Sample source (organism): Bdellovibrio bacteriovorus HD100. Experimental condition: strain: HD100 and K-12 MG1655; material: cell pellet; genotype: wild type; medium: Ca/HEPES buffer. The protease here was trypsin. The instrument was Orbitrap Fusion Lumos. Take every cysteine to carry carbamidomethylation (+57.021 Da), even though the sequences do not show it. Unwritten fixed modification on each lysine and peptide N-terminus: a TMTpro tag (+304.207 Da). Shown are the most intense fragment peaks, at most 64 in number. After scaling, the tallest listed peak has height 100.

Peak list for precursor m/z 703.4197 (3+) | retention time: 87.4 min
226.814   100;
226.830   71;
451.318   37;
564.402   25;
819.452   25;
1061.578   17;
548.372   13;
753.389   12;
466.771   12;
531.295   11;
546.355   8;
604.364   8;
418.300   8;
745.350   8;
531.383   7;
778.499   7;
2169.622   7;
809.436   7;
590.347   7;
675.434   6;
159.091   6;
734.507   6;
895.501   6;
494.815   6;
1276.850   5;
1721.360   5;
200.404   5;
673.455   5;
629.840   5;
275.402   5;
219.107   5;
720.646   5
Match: LQASDLELAEGILK
Match probability: 50%
Competing matches: LQASDLEIAEGILK (confidence 50%)
Fragment ions for the leading candidate: b1 at 418.300, y1 at 451.318, b2 at 546.355, y2 at 564.402, y4 at 734.507, b5 at 819.452, b7 at 1061.578